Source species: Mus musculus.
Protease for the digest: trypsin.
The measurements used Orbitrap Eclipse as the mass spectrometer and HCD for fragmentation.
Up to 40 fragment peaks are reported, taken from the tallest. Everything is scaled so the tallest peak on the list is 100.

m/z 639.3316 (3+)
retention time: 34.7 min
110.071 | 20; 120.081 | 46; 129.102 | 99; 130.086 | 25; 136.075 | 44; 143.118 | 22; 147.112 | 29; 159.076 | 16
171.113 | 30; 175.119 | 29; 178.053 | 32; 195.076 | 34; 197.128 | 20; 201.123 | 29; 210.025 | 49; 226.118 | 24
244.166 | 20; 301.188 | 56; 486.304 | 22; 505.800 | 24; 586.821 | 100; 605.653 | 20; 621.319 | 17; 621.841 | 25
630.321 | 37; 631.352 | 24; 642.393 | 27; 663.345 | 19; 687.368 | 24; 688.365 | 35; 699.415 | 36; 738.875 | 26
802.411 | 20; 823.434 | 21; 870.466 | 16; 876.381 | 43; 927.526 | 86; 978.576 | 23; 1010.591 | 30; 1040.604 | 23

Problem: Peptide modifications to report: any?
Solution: Yes, the peptide carries oxidation on M6 and carbamidomethylation on K14.

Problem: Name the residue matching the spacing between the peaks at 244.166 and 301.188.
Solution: Delta = 57.022; match: glycine (G) (residue mass 57.021).

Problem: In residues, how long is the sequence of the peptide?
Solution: It has 17 residues.

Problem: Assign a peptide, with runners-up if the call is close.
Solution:
  TPQISM[Oxidation]SDIDLNVK[Carbamidomethyl]GPK | 85%

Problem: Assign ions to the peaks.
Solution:
ion	m/z
y1	147.112
y2	244.166
y3	301.188
y4	486.304
y6	699.415
y8	927.526
y9	1040.604
y11^2+	621.841
y13^2+	738.875
y16^3+	605.653
b8	876.381
y1-H2O	129.102
y1-NH3	130.086
a2	171.113